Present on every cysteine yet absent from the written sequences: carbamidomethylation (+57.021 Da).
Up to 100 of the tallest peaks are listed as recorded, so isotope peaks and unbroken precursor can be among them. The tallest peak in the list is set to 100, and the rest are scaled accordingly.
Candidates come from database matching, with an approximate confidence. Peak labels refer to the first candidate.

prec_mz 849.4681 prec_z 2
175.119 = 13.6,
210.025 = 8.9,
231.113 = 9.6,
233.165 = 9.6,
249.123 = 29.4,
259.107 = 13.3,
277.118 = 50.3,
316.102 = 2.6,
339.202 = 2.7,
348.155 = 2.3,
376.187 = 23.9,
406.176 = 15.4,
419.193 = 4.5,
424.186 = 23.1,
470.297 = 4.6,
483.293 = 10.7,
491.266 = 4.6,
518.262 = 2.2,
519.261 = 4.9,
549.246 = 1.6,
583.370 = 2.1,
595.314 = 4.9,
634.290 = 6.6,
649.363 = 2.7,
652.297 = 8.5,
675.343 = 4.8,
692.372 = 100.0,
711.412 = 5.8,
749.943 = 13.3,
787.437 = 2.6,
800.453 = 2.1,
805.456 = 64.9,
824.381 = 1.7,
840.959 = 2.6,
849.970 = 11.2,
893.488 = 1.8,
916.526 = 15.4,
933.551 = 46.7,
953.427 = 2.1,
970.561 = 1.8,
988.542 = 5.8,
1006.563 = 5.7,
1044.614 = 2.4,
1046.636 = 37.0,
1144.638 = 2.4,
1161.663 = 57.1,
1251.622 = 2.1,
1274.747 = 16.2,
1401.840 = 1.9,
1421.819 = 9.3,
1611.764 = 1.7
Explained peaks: y1 at 175.119, y5 at 595.314, y6 at 692.372, y7 at 805.456, y8 at 933.551, y9 at 1046.636, y10 at 1161.663, y11 at 1274.747, y12 at 1421.819, y12^2 at 711.412, b2 at 277.118, b3 at 424.186, b5 at 652.297, b8 at 1006.563, y6-NH3 at 675.343, y8-NH3 at 916.526, y10-NH3 at 1144.638, b2-H2O at 259.107, b3-H2O at 406.176, b4-H2O at 519.261, b5-H2O at 634.290, b8-H2O at 988.542, a2 at 249.123, precursor-NH3^2 at 840.959, PYS internal at 348.155, FID internal at 376.187, PYSA internal at 419.193, IDLK internal at 470.297, PYSAV internal at 518.262
Sequence: EFFIDLKLPYSAVR
Confidence: 0.99
Competing matches: n/a
Modifications: none
Calculated monoisotopic mass: 1696.9188 Da
Mass error: +1.7 ppm
Matched intensity: 85%
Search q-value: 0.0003
Order taken from the database: E1-F2, Y10-V13

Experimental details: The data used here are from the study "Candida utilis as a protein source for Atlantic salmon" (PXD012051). The specimen is from Salmo salar. Conditions of this sample: material: blood plasma. The protein sample was treated with trypsin for digestion. Note that the instrument was Q Exactive.